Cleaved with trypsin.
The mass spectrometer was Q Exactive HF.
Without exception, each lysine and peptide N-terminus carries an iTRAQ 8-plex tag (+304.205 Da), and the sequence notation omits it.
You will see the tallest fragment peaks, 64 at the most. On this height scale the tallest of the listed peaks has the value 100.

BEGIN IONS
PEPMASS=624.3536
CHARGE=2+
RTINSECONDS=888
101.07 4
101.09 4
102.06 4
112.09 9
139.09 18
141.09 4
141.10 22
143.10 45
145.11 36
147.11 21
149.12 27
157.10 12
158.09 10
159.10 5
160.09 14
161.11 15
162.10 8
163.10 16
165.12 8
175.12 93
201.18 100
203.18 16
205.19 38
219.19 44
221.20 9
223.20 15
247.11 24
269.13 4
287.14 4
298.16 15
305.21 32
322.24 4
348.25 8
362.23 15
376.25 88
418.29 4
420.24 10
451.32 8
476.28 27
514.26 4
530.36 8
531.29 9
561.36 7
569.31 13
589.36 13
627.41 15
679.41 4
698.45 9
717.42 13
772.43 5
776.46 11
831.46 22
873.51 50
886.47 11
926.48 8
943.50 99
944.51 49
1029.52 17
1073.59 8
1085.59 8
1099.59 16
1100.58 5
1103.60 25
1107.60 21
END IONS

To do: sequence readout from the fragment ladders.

The precursor has m/z 624.3536 and charge 2+, which gives a neutral mass of 1246.693 Da.

Beginning at water plus a proton (19.018), read the y ions from the C-terminus:
y1 175.12: +156.10 = R
y ion 531.29: +356.17 = a gap, left open
y ion 772.43: +241.14 = a gap that may be L/I + Q (this step gives no order)
y ion 886.47: +114.04 = N
Last y -> MH+ (whole peptide): 361.23 = G with the terminal +304.21

For the b series, read from the N-terminus and start from a proton (1.007):
b1 362.23: +361.22 = G with the terminal +304.21
b2 476.28: +114.05 = N
b3 589.36: +113.08 = L/I
b4 717.42: +128.06 = Q
b5 831.46: +114.04 = N
b7 1073.59: +242.13 = a gap that may be E + L/I (this step gives no order)
End of the b ladder to MH+ - H2O: 156.10 = R

That gives GNLQN[242.13]R; these steps do not settle the rest. Read L as L or I.

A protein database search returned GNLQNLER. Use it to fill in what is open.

The gap of 242.13 is LE, calculated 242.127.
Total: 1246.694 Da calculated, 1246.693 Da from the precursor.

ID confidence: 0.99
Ion assignments: immonium Q 101.07, immonium E 102.06, immonium R-NH3 112.09, y1-NH3 158.09, y1 175.12, y2-NH3 287.14, intact tag 305.21, b1 362.23, b2 476.28, y4-NH3 514.26, y4 531.29, a3 561.36, b3 589.36, b4 717.42, y6 772.43, b5 831.46, y7 886.47, b7 1073.59